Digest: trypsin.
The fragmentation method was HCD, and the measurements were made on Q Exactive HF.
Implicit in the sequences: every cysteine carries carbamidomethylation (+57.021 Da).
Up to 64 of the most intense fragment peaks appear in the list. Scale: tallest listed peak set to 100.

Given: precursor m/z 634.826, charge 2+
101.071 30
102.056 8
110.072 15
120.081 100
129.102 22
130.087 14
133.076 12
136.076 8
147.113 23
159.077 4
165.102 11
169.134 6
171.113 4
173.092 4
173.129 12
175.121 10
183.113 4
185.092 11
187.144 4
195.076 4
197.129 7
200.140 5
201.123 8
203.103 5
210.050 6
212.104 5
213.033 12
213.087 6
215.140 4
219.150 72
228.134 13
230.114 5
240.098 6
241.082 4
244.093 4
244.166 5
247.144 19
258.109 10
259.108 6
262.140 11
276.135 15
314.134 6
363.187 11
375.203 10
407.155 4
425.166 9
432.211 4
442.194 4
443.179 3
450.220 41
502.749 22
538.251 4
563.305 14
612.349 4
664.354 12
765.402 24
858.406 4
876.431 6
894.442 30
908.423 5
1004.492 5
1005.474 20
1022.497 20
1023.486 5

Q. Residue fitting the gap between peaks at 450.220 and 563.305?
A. A difference of 113.085 is observed; it matches leucine or isoleucine (L/I), residue mass 113.084.

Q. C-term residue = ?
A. That is lysine (K).

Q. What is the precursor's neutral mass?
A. Result 1267.637 Da; calc: (m/z − 1.00728) × 2.

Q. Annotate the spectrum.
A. 147.113 y1 +K, 262.140 y2 +D, 363.187 y3 +T, 450.220 y4 +S, 563.305 y5 +I, 664.354 y6 +T, 765.402 y7 +T, 894.442 y8 +E, 1022.497 y9 +Q, 247.144 b2 +VF, 375.203 b3 +Q, 129.102 y1-H2O, 130.087 y1-NH3, 432.211 y4-H2O, 876.431 y8-H2O, 1004.492 y9-H2O, 1005.474 y9-NH3, 502.749 y9-H2O^2, 219.150 a2, 173.129 internal IS-CO, 183.113 internal IS-H2O, 185.092 internal TT-H2O, 187.144 internal TI-CO, 197.129 internal TI-H2O, 201.123 internal IS, 203.103 internal TT, 215.140 internal TI, 230.114 internal QE-CO, 240.098 internal QE-H2O, 258.109 internal QE, 276.135 internal FQ, 101.071 imm(Q), 102.056 imm(E), 120.081 imm(F)

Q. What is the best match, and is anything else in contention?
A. VFQETTISTDK
Posterior probability: 99%

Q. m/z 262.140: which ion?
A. The peak at m/z 262.140 is assigned to y2, which represents the last 2 residues (DK), charge 1+.

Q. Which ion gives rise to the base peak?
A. The identity of the m/z 120.081 peak is imm(F): the immonium ion of phenylalanine.